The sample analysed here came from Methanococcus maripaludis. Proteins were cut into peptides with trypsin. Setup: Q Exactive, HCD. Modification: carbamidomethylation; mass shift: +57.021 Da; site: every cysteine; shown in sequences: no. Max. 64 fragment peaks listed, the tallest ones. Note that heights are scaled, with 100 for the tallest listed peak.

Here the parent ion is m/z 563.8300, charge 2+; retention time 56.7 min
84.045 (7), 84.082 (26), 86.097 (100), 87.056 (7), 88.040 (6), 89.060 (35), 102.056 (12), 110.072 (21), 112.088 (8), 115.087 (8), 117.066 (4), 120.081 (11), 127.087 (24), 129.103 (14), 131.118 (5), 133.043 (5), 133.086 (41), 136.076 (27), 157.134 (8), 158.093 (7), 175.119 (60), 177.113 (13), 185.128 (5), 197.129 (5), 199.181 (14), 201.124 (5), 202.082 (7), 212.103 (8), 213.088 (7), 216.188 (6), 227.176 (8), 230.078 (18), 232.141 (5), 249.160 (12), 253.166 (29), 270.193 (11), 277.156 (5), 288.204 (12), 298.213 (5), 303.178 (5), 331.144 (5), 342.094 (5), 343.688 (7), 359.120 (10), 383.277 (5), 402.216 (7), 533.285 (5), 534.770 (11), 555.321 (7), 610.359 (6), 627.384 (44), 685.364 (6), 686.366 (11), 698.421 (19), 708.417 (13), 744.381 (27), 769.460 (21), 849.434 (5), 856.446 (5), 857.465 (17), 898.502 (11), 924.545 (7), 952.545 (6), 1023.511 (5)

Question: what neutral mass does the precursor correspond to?
1125.645 Da, found by subtracting 1.00728 from the m/z and multiplying the difference by 2.

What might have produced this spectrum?
1. LRIPNNPFR (confidence 99%)

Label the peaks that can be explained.
ion	m/z
Imm-L/I	86.097
y1	175.119
b2-NH3	253.166
y6	744.381
y7	857.465
b6	708.417
Imm-F	120.081
b2	270.193
Imm-R-NH3	112.088
prec-NH3²⁺	555.321
y1-NH3	158.093
a8	924.545
Imm-N	87.056
y3-NH3	402.216
b8	952.545
y4	533.285
b3	383.277